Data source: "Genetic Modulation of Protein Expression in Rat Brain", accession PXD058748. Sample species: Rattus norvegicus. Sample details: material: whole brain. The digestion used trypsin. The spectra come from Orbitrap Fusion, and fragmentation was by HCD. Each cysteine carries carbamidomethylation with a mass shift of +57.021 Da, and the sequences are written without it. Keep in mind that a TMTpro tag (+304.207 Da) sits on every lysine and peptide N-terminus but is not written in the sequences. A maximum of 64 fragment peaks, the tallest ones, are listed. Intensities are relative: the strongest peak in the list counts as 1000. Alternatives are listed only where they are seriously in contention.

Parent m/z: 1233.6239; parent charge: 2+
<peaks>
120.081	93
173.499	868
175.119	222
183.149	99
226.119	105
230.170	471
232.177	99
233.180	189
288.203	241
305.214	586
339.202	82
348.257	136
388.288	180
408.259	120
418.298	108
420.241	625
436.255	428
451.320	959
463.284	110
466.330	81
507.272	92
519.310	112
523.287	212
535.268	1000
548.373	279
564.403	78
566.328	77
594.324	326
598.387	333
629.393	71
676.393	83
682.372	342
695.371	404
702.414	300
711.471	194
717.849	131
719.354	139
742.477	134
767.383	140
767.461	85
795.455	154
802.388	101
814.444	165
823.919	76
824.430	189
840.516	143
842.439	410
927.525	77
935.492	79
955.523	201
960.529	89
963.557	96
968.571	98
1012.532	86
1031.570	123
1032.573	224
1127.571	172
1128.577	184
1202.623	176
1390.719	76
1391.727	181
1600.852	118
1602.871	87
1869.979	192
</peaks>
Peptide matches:
1. DDPSM[+15.9949]PLPFDLTDVVSEIR	99%
PTMs: oxidation on M5
Molecular formula: C102[13C]7H173N23[15N]2O37S
Monoisotopic mass: 2465.2320 Da
Explained intensity: 27%
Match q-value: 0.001
From protein: Alpha-ketoglutarate-dependent dioxygenase FTO (Fto, Q2A121)
Residues the ladder does not order: P3-S4, P6-L7, P8-D10, L11-D13, V14-E17
Fragment assignments: imm(F) 120.081; y1+ 175.119; y2+ 288.203; whole tag 305.214; b1+ 420.241; a2+ 507.272; b2+ 535.268; y6+ 702.414; b4+ 719.354; b5-CH4SO+ 802.388; b7-CH4SO+ 1012.532; y9+ 1031.570; y12+ 1390.719; y14+ 1600.852